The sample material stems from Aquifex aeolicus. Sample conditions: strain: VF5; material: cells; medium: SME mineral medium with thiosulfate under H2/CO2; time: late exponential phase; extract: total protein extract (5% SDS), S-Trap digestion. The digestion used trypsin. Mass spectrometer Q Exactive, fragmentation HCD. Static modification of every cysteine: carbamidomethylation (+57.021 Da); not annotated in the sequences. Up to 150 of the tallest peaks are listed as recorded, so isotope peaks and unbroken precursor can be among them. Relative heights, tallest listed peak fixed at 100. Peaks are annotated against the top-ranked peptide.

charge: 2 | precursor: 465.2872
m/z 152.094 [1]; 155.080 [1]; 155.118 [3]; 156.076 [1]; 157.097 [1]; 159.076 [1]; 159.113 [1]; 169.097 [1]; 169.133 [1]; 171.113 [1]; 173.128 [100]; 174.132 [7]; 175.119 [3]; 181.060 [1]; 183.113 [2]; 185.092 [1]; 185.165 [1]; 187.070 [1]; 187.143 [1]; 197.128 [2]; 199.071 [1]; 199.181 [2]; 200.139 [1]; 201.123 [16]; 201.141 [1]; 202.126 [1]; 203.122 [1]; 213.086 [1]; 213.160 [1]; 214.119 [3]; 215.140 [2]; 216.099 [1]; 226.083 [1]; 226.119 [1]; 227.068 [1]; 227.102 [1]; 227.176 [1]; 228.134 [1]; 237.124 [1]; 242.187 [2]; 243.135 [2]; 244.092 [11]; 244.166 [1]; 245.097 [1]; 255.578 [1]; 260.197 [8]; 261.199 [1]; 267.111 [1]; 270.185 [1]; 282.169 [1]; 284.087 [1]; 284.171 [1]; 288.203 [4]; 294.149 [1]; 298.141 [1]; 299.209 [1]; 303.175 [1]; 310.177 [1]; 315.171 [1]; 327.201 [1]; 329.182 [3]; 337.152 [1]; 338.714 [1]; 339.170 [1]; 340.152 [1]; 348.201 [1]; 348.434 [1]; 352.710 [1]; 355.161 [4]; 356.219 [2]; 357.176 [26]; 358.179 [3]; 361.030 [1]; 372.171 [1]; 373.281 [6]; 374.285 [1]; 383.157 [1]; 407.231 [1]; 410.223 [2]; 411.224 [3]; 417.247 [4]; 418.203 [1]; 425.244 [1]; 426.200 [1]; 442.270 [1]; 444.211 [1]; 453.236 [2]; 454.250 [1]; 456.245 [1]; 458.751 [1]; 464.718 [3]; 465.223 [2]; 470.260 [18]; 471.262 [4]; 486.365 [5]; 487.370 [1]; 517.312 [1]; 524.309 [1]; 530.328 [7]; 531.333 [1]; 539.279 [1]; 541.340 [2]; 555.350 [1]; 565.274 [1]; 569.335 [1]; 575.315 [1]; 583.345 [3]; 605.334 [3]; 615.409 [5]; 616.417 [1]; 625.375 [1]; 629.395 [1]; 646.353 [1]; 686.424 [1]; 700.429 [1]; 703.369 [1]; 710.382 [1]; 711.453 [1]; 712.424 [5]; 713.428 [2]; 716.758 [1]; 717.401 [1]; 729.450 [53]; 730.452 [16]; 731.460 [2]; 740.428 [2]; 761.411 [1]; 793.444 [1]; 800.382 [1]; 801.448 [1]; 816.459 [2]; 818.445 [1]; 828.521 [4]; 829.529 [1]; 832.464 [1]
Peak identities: 260.197 = y2 +IK, 373.281 = y3 +L, 486.365 = y4 +L, 615.409 = y5 +E, 729.450 = y6 +N, 828.521 = y7 +V, 201.123 = b2 +TV, 444.211 = b4 +NE, 242.187 = y2-H2O, 712.424 = y6-NH3, 356.219 = y6-H2O^2, 183.113 = b2-H2O, 298.141 = b3-NH3, 426.200 = b4-H2O, 539.279 = b5-H2O, 173.128 = a2, 199.181 = internal-LL-CO, 214.119 = internal-VN, 215.140 = internal-EL-CO, 216.099 = internal-NE-CO, 226.083 = internal-NE-H2O, 227.176 = internal-LL, 243.135 = internal-EL, 244.092 = internal-NE, 357.176 = internal-NEL, 456.245 = internal-VNEL, 470.260 = internal-NELL, 174.132 = a2 iso1, 202.126 = b2 iso1, 245.097 = internal-NE iso1, 261.199 = y2 iso1, 358.179 = internal-NEL iso1, 374.285 = y3 iso1, 471.262 = internal-NELL iso1, 487.370 = y4 iso1, 616.417 = y5 iso1, 713.428 = y6-NH3 iso1, 730.452 = y6 iso1, 731.460 = y6 iso2, 829.529 = y7 iso1
Proposed peptide: TVNELLIK
ID confidence: high, 99%
Lower-ranked matches: none
Chemical formula: C42H76N10O13; Theoretical neutral mass: 928.5593 Da; Precursor mass error: +0.6 ppm; Matched intensity: 73%; Source protein: Probable inorganic carbon transporter subunit DabA (dabA, O67026); Precursor neutral mass: 928.560 Da; Residues the ladder does not order: I7-K8